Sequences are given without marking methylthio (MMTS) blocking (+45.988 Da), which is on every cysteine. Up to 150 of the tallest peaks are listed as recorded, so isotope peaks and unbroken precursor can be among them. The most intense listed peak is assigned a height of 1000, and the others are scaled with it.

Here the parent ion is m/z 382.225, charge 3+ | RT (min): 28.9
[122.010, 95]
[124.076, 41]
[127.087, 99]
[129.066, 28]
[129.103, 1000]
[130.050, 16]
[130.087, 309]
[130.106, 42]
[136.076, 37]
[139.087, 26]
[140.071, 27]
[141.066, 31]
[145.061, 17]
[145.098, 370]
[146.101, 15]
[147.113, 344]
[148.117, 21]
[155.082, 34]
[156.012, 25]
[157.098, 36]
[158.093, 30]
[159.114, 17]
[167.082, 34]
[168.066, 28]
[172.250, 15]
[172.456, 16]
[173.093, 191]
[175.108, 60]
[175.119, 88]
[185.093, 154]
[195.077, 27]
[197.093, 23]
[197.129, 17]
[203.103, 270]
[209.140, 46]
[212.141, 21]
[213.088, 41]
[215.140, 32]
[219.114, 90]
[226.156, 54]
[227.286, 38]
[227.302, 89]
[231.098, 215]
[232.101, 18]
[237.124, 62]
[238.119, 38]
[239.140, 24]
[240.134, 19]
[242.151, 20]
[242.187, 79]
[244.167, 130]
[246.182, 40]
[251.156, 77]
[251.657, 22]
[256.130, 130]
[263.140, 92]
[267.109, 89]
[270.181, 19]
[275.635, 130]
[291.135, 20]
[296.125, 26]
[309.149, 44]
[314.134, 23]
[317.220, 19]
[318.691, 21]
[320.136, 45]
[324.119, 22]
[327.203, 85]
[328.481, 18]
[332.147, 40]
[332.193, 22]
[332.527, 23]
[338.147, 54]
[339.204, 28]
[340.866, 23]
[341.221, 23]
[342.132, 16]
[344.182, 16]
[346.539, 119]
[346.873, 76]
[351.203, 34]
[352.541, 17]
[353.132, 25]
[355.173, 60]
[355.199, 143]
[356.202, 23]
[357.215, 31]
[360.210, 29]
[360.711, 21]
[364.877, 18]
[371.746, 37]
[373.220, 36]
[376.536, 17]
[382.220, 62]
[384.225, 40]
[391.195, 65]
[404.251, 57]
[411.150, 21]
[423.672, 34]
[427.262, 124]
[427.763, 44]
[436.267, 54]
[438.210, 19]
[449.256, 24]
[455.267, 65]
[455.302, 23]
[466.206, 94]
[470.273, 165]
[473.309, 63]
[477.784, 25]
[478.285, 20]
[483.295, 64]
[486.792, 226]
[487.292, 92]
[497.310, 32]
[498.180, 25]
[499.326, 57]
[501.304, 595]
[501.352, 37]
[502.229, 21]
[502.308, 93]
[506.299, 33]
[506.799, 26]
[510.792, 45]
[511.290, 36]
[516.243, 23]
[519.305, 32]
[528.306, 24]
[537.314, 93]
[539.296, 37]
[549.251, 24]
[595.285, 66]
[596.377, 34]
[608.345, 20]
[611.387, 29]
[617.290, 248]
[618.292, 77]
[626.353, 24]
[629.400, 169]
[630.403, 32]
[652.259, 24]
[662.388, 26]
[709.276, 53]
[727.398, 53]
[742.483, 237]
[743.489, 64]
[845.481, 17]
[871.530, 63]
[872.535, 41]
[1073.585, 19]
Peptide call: ATTELKPSAVK 0.99
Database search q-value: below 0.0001; Observed mass: 1143.653 Da; Order not shown by the fragments: none
Explained peaks:
129.103 y1-H2O
130.087 y1-NH3
130.106 y1-H2O iso1
145.098 a2
146.101 a2 iso1
147.113 y1
148.117 y1 iso1
155.082 b2-H2O
159.114 y3 2+
173.093 b2
242.151 y5-H2O 2+
246.182 y2
251.156 y5 2+
251.657 y5 2+ iso1
256.130 b3-H2O
314.134 internal TTE-H2O
317.220 y3
332.147 internal TTE
344.182 internal TEL
355.199 internal PSAV
356.202 internal PSAV iso1
371.746 y7 2+
384.225 internal KPSA
404.251 y4
427.262 y8-H2O 2+
427.763 y8-H2O 2+ iso1
436.267 y8 2+
477.784 y9-H2O 2+
478.285 y9-H2O 2+ iso1
483.295 y5-H2O
486.792 y9 2+
487.292 y9 2+ iso1
501.304 y5
502.308 y5 iso1
528.306 y10-H2O 2+
537.314 y10 2+
611.387 y6-H2O
626.353 b6-H2O
629.400 y6
630.403 y6 iso1
742.483 y7
743.489 y7 iso1
871.530 y8
872.535 y8 iso1

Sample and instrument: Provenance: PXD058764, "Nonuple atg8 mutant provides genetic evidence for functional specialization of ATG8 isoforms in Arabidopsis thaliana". Species: Arabidopsis thaliana. Conditions of this sample: strain: Col-0; material: seedlings, 7-day-old; extract: streptavidin pull-down of biotinylated proteins, on-bead trypsin digest. Enzyme: trypsin. Measured on Orbitrap Exploris 480 (HCD).